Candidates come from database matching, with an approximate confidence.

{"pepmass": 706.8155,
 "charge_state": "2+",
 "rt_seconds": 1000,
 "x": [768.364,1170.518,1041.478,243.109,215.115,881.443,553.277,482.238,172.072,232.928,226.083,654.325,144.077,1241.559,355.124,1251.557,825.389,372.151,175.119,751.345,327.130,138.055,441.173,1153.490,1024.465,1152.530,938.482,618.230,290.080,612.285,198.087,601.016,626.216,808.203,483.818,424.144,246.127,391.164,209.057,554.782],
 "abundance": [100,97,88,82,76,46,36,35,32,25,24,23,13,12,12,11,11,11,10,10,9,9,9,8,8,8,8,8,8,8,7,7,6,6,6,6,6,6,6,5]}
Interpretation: (+57.02)-NAEC(+57.02)INTAGSYR, probability 0.80
Measured neutral mass: 1411.616 Da
Peak annotations: a1 = 144.077; b1 = 172.072; y1 = 175.119; a2 = 215.115; b2-NH3 = 226.083; b2 = 243.109; internal EC(+57.02) = 290.080; b3-NH3 = 355.124; b3 = 372.151; y4 = 482.238; y5 = 553.277; y6 = 654.325; y7 = 768.364; y8 = 881.443; y9 = 1041.478; y10-NH3 = 1153.490; y10 = 1170.518; y11 = 1241.559

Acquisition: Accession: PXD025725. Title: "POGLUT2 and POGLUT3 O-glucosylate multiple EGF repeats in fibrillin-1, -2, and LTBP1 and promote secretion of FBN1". Source species: Homo sapiens. The digest was prepared with trypsin. Which instrument and fragmentation? Q Exactive and HCD.